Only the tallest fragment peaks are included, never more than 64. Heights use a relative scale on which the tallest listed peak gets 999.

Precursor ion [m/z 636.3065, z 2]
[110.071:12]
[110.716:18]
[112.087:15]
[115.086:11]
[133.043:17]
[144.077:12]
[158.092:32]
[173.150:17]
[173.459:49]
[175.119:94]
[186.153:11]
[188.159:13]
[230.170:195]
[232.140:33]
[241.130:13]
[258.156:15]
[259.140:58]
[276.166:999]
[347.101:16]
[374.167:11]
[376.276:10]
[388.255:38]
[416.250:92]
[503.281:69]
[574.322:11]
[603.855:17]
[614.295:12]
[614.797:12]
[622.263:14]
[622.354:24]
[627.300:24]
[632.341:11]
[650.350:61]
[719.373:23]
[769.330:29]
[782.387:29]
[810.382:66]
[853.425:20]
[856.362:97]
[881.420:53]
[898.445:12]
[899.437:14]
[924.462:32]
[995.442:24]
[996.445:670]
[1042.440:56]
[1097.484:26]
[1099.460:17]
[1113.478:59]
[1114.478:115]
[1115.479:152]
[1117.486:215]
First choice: (tmt)-WSFC(cam)ADTR
Estimated confidence: firm
PTMs: a TMT 6/10/11-plex tag on the N-terminus and carbamidomethylation on C4
Precursor error: +1.3 ppm
Intensity explained: 74%
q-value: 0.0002
From protein: Epididymal sperm-binding protein 1 (ELSPBP1, Q96BH3)
Location: 165-172
Protein's organism: Homo sapiens
Observed mass: 1270.598 Da
Residues the ladder does not order: none
Annotation:
112.087	R-NH3 immonium
133.043	C(cam) immonium
158.092	y1-NH3
175.119	y1
230.170	intact tag
258.156	y2-H2O
259.140	y2-NH3
276.166	y2
347.101	internal C(cam)AD
374.167	y3-NH3
388.255	a1
416.250	b1
503.281	b2
622.263	y5
622.354	a3
627.300	precursor-H2O++
632.341	b3-H2O
650.350	b3
769.330	y6
782.387	a4
810.382	b4
853.425	a5
856.362	y7
881.420	b5
996.445	b6
1097.484	b7

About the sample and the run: Organism: Homo sapiens. Conditions of this sample: material: sperm from semen; clinical group: normal. Protease used: trypsin. Run on Orbitrap Fusion, fragmented with HCD.